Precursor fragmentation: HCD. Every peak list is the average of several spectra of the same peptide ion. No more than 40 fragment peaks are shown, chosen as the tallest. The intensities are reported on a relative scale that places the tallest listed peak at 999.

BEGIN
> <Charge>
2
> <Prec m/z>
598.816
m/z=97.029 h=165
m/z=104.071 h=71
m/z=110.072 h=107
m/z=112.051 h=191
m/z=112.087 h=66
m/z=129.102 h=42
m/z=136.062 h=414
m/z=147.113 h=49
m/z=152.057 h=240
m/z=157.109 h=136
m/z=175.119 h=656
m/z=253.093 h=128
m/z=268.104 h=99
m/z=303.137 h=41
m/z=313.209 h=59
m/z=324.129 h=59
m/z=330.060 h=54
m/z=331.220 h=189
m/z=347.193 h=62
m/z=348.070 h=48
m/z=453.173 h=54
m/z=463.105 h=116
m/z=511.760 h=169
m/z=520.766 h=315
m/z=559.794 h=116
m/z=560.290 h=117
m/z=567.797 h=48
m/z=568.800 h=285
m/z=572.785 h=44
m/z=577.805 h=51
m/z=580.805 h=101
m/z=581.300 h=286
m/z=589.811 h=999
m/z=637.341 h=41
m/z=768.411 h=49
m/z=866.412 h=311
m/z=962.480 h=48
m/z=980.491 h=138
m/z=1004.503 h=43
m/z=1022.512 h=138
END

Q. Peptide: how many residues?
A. It contains 9 residues.

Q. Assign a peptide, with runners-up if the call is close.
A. RHLTENDRR
How sure: secure, 99%

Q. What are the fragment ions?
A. {"175.119": "y1", "331.220": "y2", "560.290": "y4", "520.766": "y8^2", "637.341": "b5", "866.412": "b7", "1022.512": "b8", "511.760": "b8^2", "157.109": "y1-18", "313.209": "y2-18", "1004.503": "b8-18", "589.811": "parent-18^2", "110.072": "immonium H", "112.087": "immonium R-17"}

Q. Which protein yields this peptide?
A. Large ribosomal subunit assembly factor BipA (bipA, P0DTT0), residues 590 to 598.

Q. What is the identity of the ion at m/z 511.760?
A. The peak at m/z 511.760 is the ion b8^2, which here means the first 8 residues (RHLTENDR), charge 2+.